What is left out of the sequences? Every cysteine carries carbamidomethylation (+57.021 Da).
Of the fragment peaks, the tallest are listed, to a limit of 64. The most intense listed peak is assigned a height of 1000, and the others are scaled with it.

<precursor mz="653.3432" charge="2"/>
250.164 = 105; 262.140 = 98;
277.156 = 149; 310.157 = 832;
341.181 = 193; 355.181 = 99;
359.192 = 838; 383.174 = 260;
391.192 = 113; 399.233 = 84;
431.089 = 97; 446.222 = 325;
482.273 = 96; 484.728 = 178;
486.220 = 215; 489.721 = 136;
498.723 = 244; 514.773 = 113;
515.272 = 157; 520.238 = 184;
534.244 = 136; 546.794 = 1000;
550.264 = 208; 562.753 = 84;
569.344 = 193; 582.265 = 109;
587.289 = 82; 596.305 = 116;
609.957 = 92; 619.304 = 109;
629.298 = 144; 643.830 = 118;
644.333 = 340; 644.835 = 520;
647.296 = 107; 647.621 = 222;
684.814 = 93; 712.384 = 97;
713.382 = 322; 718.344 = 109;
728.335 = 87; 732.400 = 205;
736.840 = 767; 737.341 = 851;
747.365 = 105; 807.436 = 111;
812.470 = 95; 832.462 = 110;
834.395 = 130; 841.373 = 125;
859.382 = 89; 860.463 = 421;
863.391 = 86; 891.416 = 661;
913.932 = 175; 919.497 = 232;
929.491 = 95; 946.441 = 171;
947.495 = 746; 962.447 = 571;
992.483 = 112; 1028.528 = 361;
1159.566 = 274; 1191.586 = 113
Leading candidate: RIEAVYQSPDK, very strong, 99%
Share of listed intensity explained: 36%
Precursor neutral mass: 1304.672 Da
Order taken from the database: R1-E3, A4-V5
Explained peaks: y2+ 262.14; y3+ 359.19; y4+ 446.22; y6+ 737.34; b3+ 399.23; b5+ 569.34; b6+ 732.40; b7+ 860.46; b8+ 947.50; b10+ 1159.57; y3-H2O+ 341.18; b8-H2O+ 929.49; a7+ 832.46; a8+ 919.50; parent-H2O++ 644.33; parent-NH3++ 644.84

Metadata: Source organism: Myxococcus xanthus. Sample details: material: cells; treatment: biotin 100 µM and cephalexin 35 µg/ml; time: 4 h; medium: 1% CTT liquid medium; extract: streptavidin enrichment of biotinylated proteins, on-bead tryptic digest. Cleavage enzyme: trypsin. Recorded with HCD fragmentation (instrument: Orbitrap Exploris 480).